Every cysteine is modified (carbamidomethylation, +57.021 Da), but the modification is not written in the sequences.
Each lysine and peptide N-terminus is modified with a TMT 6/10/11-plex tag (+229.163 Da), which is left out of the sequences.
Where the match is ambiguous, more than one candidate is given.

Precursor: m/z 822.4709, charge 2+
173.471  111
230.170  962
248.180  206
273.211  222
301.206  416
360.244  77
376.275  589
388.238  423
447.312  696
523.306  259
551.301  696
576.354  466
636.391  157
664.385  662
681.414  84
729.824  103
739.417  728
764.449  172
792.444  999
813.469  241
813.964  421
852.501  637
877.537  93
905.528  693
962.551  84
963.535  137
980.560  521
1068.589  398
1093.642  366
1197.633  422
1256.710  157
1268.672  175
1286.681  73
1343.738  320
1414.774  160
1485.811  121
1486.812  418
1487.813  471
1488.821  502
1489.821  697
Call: ASYLQLYEAK, probability 99%
Modifications: only the fixed ones | Elemental formula: C71[13C]8H124N14[15N]2O21 | Matched intensity: 81% | Protein match: Fe2OG dioxygenase domain-containing protein (CTHT_0064990, G0SG45) | Residues: 374-383
Explained peaks:
173.471  111 (n/a)
230.170  962 (intact tag)
248.180  206 (n/a)
273.211  222 (a1)
301.206  416 (b1)
360.244  77 (a2)
376.275  589 (y1)
388.238  423 (b2)
447.312  696 (y2)
523.306  259 (a3)
551.301  696 (b3)
576.354  466 (y3)
636.391  157 (a4)
664.385  662 (b4)
681.414  84 (n/a)
729.824  103 (n/a)
739.417  728 (y4)
764.449  172 (a5)
792.444  999 (b5)
813.469  241 (precursor-18(2+))
813.964  421 (precursor-17(2+))
852.501  637 (y5)
877.537  93 (a6)
905.528  693 (b6)
962.551  84 (y6-18)
963.535  137 (y6-17)
980.560  521 (y6)
1068.589  398 (b7)
1093.642  366 (y7)
1197.633  422 (b8)
1256.710  157 (y8)
1268.672  175 (b9)
1286.681  73 (n/a)
1343.738  320 (y9)
1414.774  160 (n/a)
1485.811  121 (n/a)
1486.812  418 (n/a)
1487.813  471 (n/a)
1488.821  502 (n/a)
1489.821  697 (n/a)

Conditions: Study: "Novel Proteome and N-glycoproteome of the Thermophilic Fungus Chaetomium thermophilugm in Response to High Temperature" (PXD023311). The sample originates from Thermochaetoides thermophila. Proteins were cut into peptides with trypsin. Acquired on Q Exactive Plus with HCD.